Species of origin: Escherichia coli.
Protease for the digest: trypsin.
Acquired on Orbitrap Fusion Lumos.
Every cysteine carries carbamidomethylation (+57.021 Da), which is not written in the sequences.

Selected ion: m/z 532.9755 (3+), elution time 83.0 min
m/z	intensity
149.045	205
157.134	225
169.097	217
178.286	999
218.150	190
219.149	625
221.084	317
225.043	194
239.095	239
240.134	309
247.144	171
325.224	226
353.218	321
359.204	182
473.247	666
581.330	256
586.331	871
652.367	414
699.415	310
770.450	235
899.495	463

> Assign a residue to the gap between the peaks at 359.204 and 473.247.
Here the gap is 114.043, a match for asparagine (N) with its residue mass of 114.043.

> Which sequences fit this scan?
FVPAALVEAILNSPR - 0.99

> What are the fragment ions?
y3 at 359.204 | y4 at 473.247 | y5 at 586.331 | y6 at 699.415 | y7 at 770.450 | y8 at 899.495 | b2 at 247.144 | a2 at 219.149 | int. PA at 169.097 | int. PAA at 240.134 | int. PAAL at 353.218 | int. PAALVE at 581.330

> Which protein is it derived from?
Inner membrane protein YlaC (ylaC, P0AAS1), residues 108 to 122.

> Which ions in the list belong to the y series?
y3, y4, y5, y6, y7 and y8.

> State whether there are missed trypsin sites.
No missed sites.